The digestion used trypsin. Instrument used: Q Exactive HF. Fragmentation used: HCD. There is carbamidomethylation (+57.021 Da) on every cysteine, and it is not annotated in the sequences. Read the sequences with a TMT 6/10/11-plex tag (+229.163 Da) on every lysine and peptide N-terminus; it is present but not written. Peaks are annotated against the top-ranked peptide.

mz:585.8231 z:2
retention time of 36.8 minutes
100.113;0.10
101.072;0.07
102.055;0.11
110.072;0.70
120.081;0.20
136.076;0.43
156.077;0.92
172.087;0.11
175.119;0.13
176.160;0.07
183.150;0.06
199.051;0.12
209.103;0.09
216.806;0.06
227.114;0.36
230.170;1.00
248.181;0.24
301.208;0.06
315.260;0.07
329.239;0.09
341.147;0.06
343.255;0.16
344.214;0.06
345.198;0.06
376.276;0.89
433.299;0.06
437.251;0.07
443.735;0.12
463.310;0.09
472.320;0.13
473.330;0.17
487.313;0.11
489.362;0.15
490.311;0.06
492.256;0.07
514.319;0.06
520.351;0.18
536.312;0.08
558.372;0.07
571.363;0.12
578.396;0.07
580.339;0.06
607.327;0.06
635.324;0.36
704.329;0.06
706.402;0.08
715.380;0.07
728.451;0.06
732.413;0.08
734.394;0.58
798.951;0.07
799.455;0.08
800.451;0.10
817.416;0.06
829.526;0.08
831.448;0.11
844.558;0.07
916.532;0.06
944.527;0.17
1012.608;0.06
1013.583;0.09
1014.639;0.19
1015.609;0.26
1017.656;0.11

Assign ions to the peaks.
{"y1 +H": 156.077, "y2 +A": 227.114, "y4 +PI": 437.251, "b3 +FEE": 635.324, "b4 +V": 734.394, "b5 +P": 831.448, "b6 +I": 944.527, "y2-H2O": 209.103, "a3": 607.327, "a4": 706.402, "a6": 916.532, "imm. E": 102.055, "imm. H": 110.072, "imm. F": 120.081, "cleaved tag": 230.170}

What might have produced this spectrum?
FEEVPIAH (fairly high)

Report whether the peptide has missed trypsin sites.
None were missed.